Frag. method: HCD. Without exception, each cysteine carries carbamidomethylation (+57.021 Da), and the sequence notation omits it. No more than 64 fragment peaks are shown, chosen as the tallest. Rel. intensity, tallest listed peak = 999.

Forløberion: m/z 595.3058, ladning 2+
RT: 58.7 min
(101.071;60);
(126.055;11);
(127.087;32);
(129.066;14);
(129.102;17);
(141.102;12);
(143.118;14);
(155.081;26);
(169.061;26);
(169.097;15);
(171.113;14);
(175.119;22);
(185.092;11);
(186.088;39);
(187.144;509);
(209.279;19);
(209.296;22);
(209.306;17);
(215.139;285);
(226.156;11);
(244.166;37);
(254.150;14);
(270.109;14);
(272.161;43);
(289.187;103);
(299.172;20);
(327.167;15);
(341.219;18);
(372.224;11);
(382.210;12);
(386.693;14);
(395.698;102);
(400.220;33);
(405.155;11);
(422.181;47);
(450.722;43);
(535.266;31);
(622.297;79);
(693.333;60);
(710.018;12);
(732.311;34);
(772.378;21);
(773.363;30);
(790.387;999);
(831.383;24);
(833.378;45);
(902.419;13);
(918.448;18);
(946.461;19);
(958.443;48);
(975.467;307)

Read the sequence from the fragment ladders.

With a charge of 2+, the precursor at m/z 595.3058 amounts to 1188.597 Da as a neutral molecule.

y ions: C-terminus first, starting mass water plus a proton (19.018):
y1 175.119: +156.101 = R
y3 422.181: +247.062 = a gap consistent with C(+57.02) + S
y4 535.266: +113.085 = L/I
y5 622.297: +87.031 = S
y6 693.333: +71.036 = A
y7 790.387: +97.054 = P
y8 918.448: +128.061 = Q
y9 975.467: +57.019 = G
Last y ion to MH+: 214.14 = a gap consistent with L/I + T

From the N-terminus, the b series, with one proton (1.007) as its origin:
b2 215.139: +214.132 = a gap consistent with L/I + T
b3 272.161: +57.022 = G
b4 400.220: +128.059 = Q

So far the sequence reads [214.132 Da]GQPASL[247.062 Da]R, with masses in place of the unread parts. Each L may be isoleucine.

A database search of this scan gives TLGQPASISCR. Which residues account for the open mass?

214.132: TL, 214.132 by calculation
247.062: SC[Carbamidomethyl], 247.063 by calculation
Total: 1188.592 Da calculated, 1188.597 Da from the precursor.

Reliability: confident
Labelled peaks: 175.119 -> y1, 422.181 -> y3, 535.266 -> y4, 622.297 -> y5, 693.333 -> y6, 790.387 -> y7, 395.698 -> y7++, 918.448 -> y8, 975.467 -> y9, 215.139 -> b2, 272.161 -> b3, 400.220 -> b4, 405.155 -> y3-NH3, 772.378 -> y7-H2O, 773.363 -> y7-NH3, 386.693 -> y7-H2O++, 450.722 -> y8-H2O++, 958.443 -> y9-NH3, 254.150 -> b3-H2O, 382.210 -> b4-H2O, 187.144 -> a2, 244.166 -> a3, 372.224 -> a4, 141.102 -> internal PA-CO, 143.118 -> internal LG-CO, 169.097 -> internal PA, 171.113 -> internal LG, 186.088 -> internal GQ, 299.172 -> internal LGQ, 101.071 -> imm Q